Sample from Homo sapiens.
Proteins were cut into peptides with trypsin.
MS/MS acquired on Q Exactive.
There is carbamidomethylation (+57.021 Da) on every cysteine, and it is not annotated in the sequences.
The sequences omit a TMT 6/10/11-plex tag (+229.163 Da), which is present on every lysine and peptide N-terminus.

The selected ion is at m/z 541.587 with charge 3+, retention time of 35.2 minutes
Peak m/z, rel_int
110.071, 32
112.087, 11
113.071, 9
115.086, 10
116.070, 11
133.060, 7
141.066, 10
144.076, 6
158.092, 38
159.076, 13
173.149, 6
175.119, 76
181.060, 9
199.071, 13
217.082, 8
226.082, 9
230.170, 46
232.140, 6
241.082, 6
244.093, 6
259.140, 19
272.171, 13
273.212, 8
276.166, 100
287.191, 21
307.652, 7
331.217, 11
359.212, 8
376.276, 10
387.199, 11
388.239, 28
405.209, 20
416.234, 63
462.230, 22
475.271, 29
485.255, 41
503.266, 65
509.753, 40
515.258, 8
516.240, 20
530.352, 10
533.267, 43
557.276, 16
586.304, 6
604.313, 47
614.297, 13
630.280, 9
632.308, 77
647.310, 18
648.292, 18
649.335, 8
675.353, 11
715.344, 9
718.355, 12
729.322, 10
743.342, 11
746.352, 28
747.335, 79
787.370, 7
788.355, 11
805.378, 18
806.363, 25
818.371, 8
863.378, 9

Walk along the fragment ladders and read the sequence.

Converting the precursor at m/z 541.587 (3+) to neutral mass gives 1621.739 Da.

Start at 19.018 (water plus a proton) and follow the y series from the C-terminus:
y1 175.119: +156.101 = R
y2 276.166: +101.047 = T
y3 405.209: +129.043 = E
y4 533.267: +128.058 = Q
y5 647.310: +114.043 = N
y7 805.378: +158.068 = possibly A + S, or G + T (order not shown)
Beyond the last y ion, up to the whole peptide (MH+): 817.37 = a stretch of undetermined residues

Starting from a proton (1.007), the b series reads from the N-terminus:
b1 287.191: +286.184 = G with the terminal +229.16
b2 416.234: +129.043 = E
b3 503.266: +87.032 = S
b4 632.308: +129.042 = E
b5 747.335: +115.027 = tentatively D
b6 818.371: +71.036 = A

These steps get as far as GESE(115.027 Da)A(158.068 Da)NQETR, leaving the gaps open.

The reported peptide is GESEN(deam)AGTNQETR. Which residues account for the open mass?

115.027 = N(deam) (calculated 115.027)
158.068 = GT (calculated 158.069)
The peptide's calculated mass is 1621.738 Da.

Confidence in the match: strong
Explained peaks:
- 112.087: imm(R-NH3)
- 141.066: int GT-H2O
- 158.092: y1-NH3
- 159.076: int GT
- 175.119: y1
- 199.071: int ES-H2O
- 217.082: int ES
- 230.170: intact tag
- 244.093: int N(deam)AG
- 259.140: y2-NH3
- 276.166: y2
- 287.191: b1
- 387.199: y3-H2O
- 388.239: a2
- 405.209: y3
- 416.234: b2
- 475.271: a3
- 485.255: b3-H2O
- 503.266: b3
- 515.258: y4-H2O
- 516.240: y4-NH3
- 533.267: y4
- 604.313: a4
- 614.297: b4-H2O
- 630.280: y5-NH3
- 632.308: b4
- 647.310: y5
- 729.322: b5-H2O
- 747.335: b5
- 787.370: y7-H2O
- 788.355: y7-NH3
- 805.378: y7
- 818.371: b6